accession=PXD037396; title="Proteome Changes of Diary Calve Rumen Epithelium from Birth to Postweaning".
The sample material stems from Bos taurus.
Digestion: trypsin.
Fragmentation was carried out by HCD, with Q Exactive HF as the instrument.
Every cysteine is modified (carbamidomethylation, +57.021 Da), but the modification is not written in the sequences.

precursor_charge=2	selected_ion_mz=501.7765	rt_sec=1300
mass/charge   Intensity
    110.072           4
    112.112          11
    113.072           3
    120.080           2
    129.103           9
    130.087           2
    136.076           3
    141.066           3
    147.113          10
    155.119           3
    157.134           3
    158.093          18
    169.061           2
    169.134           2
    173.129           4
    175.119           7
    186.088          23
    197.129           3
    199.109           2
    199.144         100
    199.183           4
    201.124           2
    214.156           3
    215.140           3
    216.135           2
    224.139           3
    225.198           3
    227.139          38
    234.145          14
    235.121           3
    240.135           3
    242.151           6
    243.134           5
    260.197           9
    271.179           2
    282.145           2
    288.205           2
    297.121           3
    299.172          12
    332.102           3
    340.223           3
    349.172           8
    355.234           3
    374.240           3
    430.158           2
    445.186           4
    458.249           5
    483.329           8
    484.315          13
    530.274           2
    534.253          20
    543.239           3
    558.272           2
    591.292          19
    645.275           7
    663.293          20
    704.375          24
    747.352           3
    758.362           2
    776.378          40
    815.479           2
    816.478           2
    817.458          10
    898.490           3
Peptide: NAIIGCNLK - very high
Modified residues: only the fixed ones | Chemical formula: C42H75N13O13S | Monoisotopic mass: 1001.5328 Da | Intensity explained: 29% | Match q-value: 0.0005 | Source protein: Craniofacial development protein 2 (CFDP2, O02751) | Residues: 316-324 | Species: Bos taurus | Observed mass: 1001.538 Da | Order taken from the database: N1-A2, G5-C6
Assigned peaks:
704.375 y6+
186.088 b2+
591.292 y5+
158.093 a2+
299.172 b3+
147.113 y1+
817.458 y7+
129.103 y1-H2O+
260.197 y2+
445.186 int IGCN
355.234 int AIIG
332.102 int GCN
374.240 y3+
282.145 b3-NH3+
130.087 y1-NH3+
271.179 a3+
169.061 b2-NH3+